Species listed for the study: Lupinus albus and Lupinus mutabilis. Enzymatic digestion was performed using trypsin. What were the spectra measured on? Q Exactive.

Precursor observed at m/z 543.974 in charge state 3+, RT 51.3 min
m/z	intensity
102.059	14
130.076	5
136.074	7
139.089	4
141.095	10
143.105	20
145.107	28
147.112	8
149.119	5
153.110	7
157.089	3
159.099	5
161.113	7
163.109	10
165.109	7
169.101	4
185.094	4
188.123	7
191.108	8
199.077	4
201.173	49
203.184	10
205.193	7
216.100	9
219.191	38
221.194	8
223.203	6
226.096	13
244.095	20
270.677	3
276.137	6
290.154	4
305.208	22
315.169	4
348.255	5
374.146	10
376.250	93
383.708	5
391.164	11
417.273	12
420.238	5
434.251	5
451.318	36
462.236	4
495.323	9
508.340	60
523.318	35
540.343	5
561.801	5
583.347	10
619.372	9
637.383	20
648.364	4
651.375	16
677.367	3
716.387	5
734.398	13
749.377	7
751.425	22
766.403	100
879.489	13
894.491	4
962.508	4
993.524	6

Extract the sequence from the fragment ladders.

The precursor has m/z 543.974 and charge 3+, which gives a neutral mass of 1628.900 Da.

y ladder as read from the C-terminus, with water plus a proton (19.018) as the base:
y1 451.318: +432.300 = K(+304.21)
y2 508.340: +57.022 = G
y3 637.383: +129.043 = E
y4 751.425: +114.042 = N
Step from the final y ion to the whole peptide (MH+): 878.48 = a gap, left open

From the N-terminus, the b series, with one proton (1.007) as its origin:
b1 376.250: +375.243 = A with the terminal +304.21
b2 523.318: +147.068 = F
b3 651.375: +128.057 = Q
b4 766.403: +115.028 = D
b5 879.489: +113.086 = L/I
b6 993.524: +114.035 = N
Step from the final b ion to the whole peptide (MH+ - H2O): 618.37 = a gap that could be K(+304.21) + W

Record: peptide [+304.2054]-AFQDLNEGK[+304.2054], matched; mass 1628.898 Da, calculated. Caveat: nothing in these steps tells L from I.

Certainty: 0.99
Fragment assignments:
- y1, 451.318
- y2, 508.340
- y3, 637.383
- y4, 751.425
- b1, 376.250
- b2, 523.318
- b3, 651.375
- b4, 766.403
- b5, 879.489
- b6, 993.524
- y3-H2O, 619.372
- y4-NH3, 734.398
- y6-NH3, 962.508
- b4-NH3, 749.377
- a1, 348.255
- a2, 495.323
- internal-QD-CO, 216.100
- internal-QD, 244.095
- internal-FQ, 276.137
- internal-FQD, 391.164